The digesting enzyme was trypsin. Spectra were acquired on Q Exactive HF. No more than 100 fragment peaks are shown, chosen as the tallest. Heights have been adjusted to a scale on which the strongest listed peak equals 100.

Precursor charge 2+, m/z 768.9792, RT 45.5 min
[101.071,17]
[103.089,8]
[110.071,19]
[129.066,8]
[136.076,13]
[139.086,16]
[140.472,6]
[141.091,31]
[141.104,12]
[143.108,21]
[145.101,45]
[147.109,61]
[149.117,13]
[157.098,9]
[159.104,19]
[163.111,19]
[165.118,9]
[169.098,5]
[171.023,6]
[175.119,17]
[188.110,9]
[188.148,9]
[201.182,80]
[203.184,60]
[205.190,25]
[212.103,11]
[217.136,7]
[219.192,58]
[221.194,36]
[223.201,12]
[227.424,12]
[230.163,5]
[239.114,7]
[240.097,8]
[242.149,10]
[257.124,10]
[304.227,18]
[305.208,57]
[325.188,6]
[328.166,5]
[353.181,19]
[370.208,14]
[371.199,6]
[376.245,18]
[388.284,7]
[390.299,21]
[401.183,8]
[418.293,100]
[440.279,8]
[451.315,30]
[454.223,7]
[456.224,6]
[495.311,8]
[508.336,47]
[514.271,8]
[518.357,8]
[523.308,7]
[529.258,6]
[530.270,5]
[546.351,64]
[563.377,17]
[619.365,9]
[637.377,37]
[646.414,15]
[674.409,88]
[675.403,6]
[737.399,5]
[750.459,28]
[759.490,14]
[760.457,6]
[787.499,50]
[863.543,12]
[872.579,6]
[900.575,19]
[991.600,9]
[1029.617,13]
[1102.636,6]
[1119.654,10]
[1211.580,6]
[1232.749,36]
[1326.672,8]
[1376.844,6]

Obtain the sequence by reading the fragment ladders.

The precursor m/z of 768.9792 at charge 2+ translates to a neutral mass of 1535.944 Da.

From the C-terminus, the y series, with water plus one proton (19.018) as its origin:
y1 451.315: +432.297 = K(+304.21)
y2 508.336: +57.021 = G
y3 637.377: +129.041 = E
y4 750.459: +113.082 = L/I
y5 863.543: +113.084 = L/I
y6 991.600: +128.057 = Q
y7 1119.654: +128.054 = Q
Whole peptide (MH+) minus the last y ion: 417.30 = L/I with the terminal +304.21

Take a proton (1.007) as the start and read the b series from the N-terminus:
b1 418.293: +417.286 = L/I with the terminal +304.21
b2 546.351: +128.058 = Q
b3 674.409: +128.058 = Q
b4 787.499: +113.090 = L/I
b5 900.575: +113.076 = L/I
b6 1029.617: +129.042 = E
The last b ion falls 489.32 short of MH+ minus water, which corresponds to a gap that fits G + K(+304.21) (order open)

The match is (itraq8)-IQQIIEGK(itraq8) (calculated mass 1535.950 Da). The masses do not tell L from I, so that choice is not read from the ladders.

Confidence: 99%
Interpreted peaks: {"101.071": "imm(Q)", "305.208": "cleaved tag", "370.208": "QQI internal", "390.299": "a1", "418.293": "b1", "451.315": "y1", "508.336": "y2", "518.357": "a2", "546.351": "b2", "619.365": "y3-H2O", "637.377": "y3", "646.414": "a3", "674.409": "b3", "750.459": "y4", "760.457": "precursor-NH3++", "787.499": "b4", "863.543": "y5", "872.579": "a5", "900.575": "b5", "991.600": "y6", "1029.617": "b6", "1102.636": "y7-NH3", "1119.654": "y7"}